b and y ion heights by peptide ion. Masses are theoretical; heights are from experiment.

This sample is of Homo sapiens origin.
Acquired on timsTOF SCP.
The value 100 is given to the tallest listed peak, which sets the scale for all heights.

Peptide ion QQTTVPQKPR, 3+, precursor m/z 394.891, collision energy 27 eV
> 272.172 <49> "y2"
> 313.193 <100> "y5^2"
> 400.267 <36> "y3"
> 528.325 <53> "y4"
> 625.378 <61> "y5"
> 724.446 <25> "y6"

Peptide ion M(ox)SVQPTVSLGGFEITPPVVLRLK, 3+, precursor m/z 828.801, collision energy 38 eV
> 334.143 <93> "b3"
> 461.316 <82> "y8^2"
> 462.202 <65> "b4"
> 511.840 <73> "y9^2"
> 660.302 <47> "b6"
> 759.371 <42> "b7"
> 763.459 <67> "y14^2"
> 824.572 <100> "y7"
> 846.403 <67> "b8"
> 863.517 <59> "y16^2"
> 913.051 <77> "y17^2"
> 921.624 <75> "y8"
> 959.487 <71> "b9"
> 1012.101 <31> "y19^2"
> 1022.672 <29> "y9"
> 1125.665 <75> "y21^2"
> 1135.756 <42> "y10"
> 1349.641 <8> "b13"

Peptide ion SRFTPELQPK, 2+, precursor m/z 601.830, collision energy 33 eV
> 244.166 <95> "y2"
> 372.224 <74> "y3"
> 485.308 <87> "y4"
> 492.257 <100> "b4"
> 614.351 <65> "y5"
> 711.404 <40> "y6"
> 718.352 <61> "b6"
> 812.451 <47> "y7"
> 831.436 <57> "b7"
> 959.495 <94> "b8"
> 959.520 <65> "y8"

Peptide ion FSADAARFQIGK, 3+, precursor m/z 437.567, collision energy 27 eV
> 317.218 <85> "y3"
> 445.764 <90> "y8^2"
> 503.277 <92> "y9^2"
> 538.796 <83> "y10^2"
> 582.312 <88> "y11^2"
> 582.793 <100> "b11^2"
> 890.521 <44> "y8"
> 1005.548 <56> "y9"

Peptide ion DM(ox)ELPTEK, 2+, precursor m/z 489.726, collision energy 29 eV
> 263.070 <94> "b2"
> 276.155 <37> "y2"
> 377.203 <100> "y3"
> 392.112 <80> "b3"
> 474.256 <78> "y4"
> 587.340 <67> "y5"
> 716.383 <56> "y6"

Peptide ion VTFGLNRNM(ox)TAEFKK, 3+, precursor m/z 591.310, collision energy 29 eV
> 405.213 <33> "b4"
> 422.276 <42> "y3"
> 525.263 <74> "b9^2"
> 684.359 <42> "y11^2"
> 712.869 <44> "y12^2"
> 786.404 <43> "y13^2"
> 836.927 <100> "y14^2"

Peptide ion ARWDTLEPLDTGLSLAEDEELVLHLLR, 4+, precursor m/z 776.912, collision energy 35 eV
> 326.219 <10> "y5^2"
> 401.287 <66> "y3"
> 414.225 <46> "b3"
> 436.717 <68> "b7^2"
> 485.243 <39> "b8^2"
> 529.252 <27> "b4"
> 538.346 <47> "y4"
> 541.785 <45> "b9^2"
> 599.299 <80> "b10^2"
> 618.851 <45> "y10^2"
> 630.299 <51> "b5"
> 649.822 <45> "b11^2"
> 651.430 <60> "y5"
> 683.372 <43> "y11^2"
> 718.891 <37> "y12^2"
> 734.875 <34> "b13^2"
> 743.383 <43> "b6"
> 750.498 <27> "y6"
> 775.433 <36> "y13^2"
> 778.391 <56> "b14^2"
> 818.949 <69> "y14^2"
> 870.452 <36> "b16^2"
> 872.426 <39> "b7"
> 875.491 <16> "y15^2"
> 904.002 <100> "y16^2"
> 954.525 <45> "y17^2"
> 992.625 <11> "y8"
> 1012.039 <54> "y18^2"
> 1068.581 <41> "y19^2"
> 1197.590 <30> "b10"
> 1236.695 <26> "y10"
> 1355.659 <18> "b12"

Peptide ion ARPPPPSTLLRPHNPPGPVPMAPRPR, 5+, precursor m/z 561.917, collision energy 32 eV
> 412.732 <59> "y7^2"
> 510.792 <65> "y9^2"
> 539.303 <100> "y10^2"
> 587.829 <38> "y11^2"
> 636.356 <50> "y12^2"
> 642.383 <37> "b12^2"
> 710.912 <55> "b13^2"
> 767.934 <34> "b14^2"
> 824.456 <32> "y7"

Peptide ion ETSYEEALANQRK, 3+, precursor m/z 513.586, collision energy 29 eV
> 308.680 <61> "y5^2"
> 365.222 <72> "y6^2"
> 431.272 <64> "y3"
> 465.262 <55> "y8^2"
> 481.193 <58> "b4"
> 529.783 <100> "y9^2"
> 545.315 <33> "y4"
> 611.315 <72> "y10^2"
> 616.353 <86> "y5"
> 654.831 <53> "y11^2"
> 729.437 <58> "y6"
> 739.278 <40> "b6"
> 800.474 <74> "y7"
> 929.516 <45> "y8"
> 1058.559 <53> "y9"

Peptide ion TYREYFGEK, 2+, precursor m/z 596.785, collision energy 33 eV
> 333.177 <100> "y3"
> 421.219 <98> "b3"
> 480.245 <60> "y4"
> 550.262 <74> "b4"
> 643.309 <22> "y5"
> 713.325 <58> "b5"
> 772.351 <79> "y6"
> 860.394 <18> "b6"
> 917.415 <41> "b7"
> 1046.458 <63> "b8"

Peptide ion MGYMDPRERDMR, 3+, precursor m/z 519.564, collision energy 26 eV
> 289.147 <100> "y4^2"
> 306.159 <47> "y2"
> 431.719 <47> "y6^2"
> 480.246 <58> "y7^2"
> 537.759 <45> "y8^2"
> 598.200 <27> "b5"
> 603.279 <51> "y9^2"
> 626.266 <35> "b10^2"
> 691.786 <61> "b11^2"
> 713.322 <47> "y11^2"

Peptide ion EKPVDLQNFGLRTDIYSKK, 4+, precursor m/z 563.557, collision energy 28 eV
> 258.145 <79> "b2"
> 341.692 <79> "b6^2"
> 362.240 <96> "y3"
> 377.211 <75> "y6^2"
> 454.266 <76> "b4"
> 505.785 <70> "y8^2"
> 525.303 <46> "y4"
> 562.327 <100> "y9^2"
> 569.293 <46> "b5"
> 590.838 <7> "y10^2"
> 638.387 <59> "y5"
> 664.372 <99> "y11^2"
> 682.377 <57> "b6"
> 721.394 <68> "y12^2"
> 785.423 <69> "y13^2"
> 810.436 <69> "b7"
> 854.462 <35> "y7"
> 899.478 <75> "y15^2"
> 924.479 <61> "b8"

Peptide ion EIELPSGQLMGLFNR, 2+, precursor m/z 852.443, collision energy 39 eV
> 243.134 <67> "b2"
> 372.177 <47> "b3"
> 436.230 <48> "y3"
> 485.261 <100> "b4"
> 549.314 <91> "y4"
> 606.336 <69> "y5"
> 737.376 <25> "y6"
> 967.509 <54> "b9"
> 1035.540 <57> "y9"
> 1219.625 <56> "y11"